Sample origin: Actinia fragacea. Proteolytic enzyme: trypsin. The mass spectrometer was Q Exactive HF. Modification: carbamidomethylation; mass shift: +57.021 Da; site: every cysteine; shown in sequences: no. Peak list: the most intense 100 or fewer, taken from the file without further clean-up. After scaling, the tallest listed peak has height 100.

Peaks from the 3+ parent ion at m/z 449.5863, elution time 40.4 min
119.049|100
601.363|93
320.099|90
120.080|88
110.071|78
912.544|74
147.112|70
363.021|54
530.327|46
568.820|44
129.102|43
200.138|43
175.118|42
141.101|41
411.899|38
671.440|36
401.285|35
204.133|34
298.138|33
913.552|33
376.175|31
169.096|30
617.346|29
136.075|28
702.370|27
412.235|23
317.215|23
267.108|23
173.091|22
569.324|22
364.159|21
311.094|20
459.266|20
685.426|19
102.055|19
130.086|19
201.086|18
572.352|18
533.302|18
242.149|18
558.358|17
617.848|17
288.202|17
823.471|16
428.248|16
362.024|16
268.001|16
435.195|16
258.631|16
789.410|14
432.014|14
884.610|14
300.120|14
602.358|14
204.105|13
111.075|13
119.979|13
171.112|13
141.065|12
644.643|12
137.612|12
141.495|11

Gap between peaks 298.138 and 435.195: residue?
The gap comes to 137.057. The residue that fits is histidine (H), residue mass 137.059.

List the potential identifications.
APEHPTIAEILR
P(correct): 99%

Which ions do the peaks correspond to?
imm. E	102.055
imm. H	110.071
imm. H isotope	111.075
a2	141.101
b2	169.096
y1	175.118
y2	288.202
b3	298.138
internal-PEH	364.159
y3	401.285
b4	435.195
y4	530.327
y5	601.363
y8	912.544
y8 isotope	913.552

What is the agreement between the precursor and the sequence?
Computed m/z 449.5857, giving +1.2 ppm error.

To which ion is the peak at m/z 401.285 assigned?
m/z 401.285 is assigned as y3, that is, the last 3 residues (ILR), charge 1+.

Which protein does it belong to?
Splicing factor 3A subunit 1 (LOC116294800, A0A6P8HPL6, Actinia tenebrosa), residues 523 to 534.